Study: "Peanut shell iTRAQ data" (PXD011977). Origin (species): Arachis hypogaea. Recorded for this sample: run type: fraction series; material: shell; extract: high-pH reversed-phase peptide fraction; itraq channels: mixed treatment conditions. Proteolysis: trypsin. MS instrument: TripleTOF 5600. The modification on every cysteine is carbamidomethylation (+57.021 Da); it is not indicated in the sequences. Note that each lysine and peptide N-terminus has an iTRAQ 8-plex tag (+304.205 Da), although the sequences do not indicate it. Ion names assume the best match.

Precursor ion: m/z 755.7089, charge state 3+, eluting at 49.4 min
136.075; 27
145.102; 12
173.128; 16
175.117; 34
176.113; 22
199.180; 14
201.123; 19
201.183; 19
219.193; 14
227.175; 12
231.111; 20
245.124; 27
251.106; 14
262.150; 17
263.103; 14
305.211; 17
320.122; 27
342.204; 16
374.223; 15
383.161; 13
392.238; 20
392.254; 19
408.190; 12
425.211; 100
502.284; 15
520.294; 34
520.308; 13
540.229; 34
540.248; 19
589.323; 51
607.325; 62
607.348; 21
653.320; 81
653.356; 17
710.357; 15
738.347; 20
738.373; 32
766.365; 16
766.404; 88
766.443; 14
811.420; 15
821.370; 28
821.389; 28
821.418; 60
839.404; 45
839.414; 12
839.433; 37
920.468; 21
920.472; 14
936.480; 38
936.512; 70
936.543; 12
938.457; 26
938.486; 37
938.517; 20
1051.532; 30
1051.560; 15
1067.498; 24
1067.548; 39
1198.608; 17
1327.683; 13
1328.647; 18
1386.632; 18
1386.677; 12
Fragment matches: 136.08 [imm Y]; 173.13 [int. TV-CO]; 175.12 [y1]; 199.18 [int. IL-CO]; 201.12 [int. TV]; 227.18 [int. IL]; 245.12 [y2-NH3]; 262.15 [y2]; 263.10 [int. FD]; 305.21 [cleaved tag]; 320.12 [int. FDG]; 392.24 [b1]; 408.19 [y3-NH3]; 425.21 [y3]; 502.28 [b2-H2O]; 520.31 [b2]; 540.25 [y4]; 589.32 [b3-H2O]; 607.33 [b3]; 653.32 [y5]; 738.37 [b4]; 766.40 [y6]; 811.42 [a5]; 821.39 [y14-NH3^2]; 821.42 [b5-H2O]; 839.41 [b5]; 920.47 [b6-H2O]; 936.51 [y8]; 938.49 [b6]; 1051.53 [y9]; 1067.55 [b7]; 1198.61 [y10]; 1386.63 [b10]
Potential peptides: {"SQSMTVEFDGILLDYSR": 0.99}
PTMs: only the fixed ones
Formula: C92[13C]7H157N24[15N]O33S
Monoisotopic mass: 2264.1302 Da
Intensity explained: 62%
Backbone bonds with an ion: 16 of 16
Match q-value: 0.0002
Precursor neutral mass: 2264.105 Da
Order taken from the database: none